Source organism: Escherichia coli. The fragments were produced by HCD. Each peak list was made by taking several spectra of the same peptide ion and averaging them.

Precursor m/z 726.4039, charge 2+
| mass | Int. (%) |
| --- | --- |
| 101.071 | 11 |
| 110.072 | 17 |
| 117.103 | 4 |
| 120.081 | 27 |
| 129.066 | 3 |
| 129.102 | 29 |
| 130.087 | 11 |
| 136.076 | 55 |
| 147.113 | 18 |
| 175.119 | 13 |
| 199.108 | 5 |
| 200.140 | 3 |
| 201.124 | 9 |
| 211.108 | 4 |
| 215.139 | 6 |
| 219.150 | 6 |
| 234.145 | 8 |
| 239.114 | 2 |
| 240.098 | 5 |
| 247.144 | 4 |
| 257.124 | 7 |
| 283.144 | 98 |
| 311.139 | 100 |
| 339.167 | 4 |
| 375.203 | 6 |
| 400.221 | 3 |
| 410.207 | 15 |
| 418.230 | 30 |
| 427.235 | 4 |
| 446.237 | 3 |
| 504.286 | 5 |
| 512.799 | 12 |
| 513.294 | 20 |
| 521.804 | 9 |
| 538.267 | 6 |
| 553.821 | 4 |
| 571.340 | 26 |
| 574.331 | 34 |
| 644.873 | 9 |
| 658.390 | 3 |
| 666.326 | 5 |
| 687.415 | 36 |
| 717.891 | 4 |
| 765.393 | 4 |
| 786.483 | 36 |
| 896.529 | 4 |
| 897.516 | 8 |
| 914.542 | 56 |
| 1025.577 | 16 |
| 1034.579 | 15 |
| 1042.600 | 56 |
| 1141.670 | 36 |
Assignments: {"y1 +K": 147.113, "y2 +S": 234.145, "y4 +PS": 418.230, "y5 +R": 574.331, "y6 +I": 687.415, "y7 +V": 786.483, "y8 +Q": 914.542, "y9 +Q": 1042.600, "y9++": 521.804, "y10 +V": 1141.670, "y10++": 571.340, "y11++ +F": 644.873, "b2 +YF": 311.139, "b3 +V": 410.207, "b4 +Q": 538.267, "b5 +Q": 666.326, "b6 +V": 765.393, "b8 +IR": 1034.579, "y1-H2O": 129.102, "y1-NH3": 130.087, "y4-H2O": 400.221, "y8-H2O": 896.529, "y8-NH3": 897.516, "y9-NH3": 1025.577, "y9-H2O++": 512.799, "y9-NH3++": 513.294, "a2": 283.144, "parent-NH3++": 717.891, "internal FV-CO": 219.150, "internal FV": 247.144, "internal QQ": 257.124, "internal FVQ": 375.203, "imm Q": 101.071, "imm F": 120.081, "imm Y": 136.076}
Shortlist:
#1 YFVQQVIRPSSK, confident
Modifications: none
Elemental formula: C67H106N18O18
Calculated mass: 1450.7932 Da
Explained intensity: 90%
Backbone bonds with an ion: 10 of 11
Taxon: Escherichia coli
Order not fixed by the main ion series: P9-S10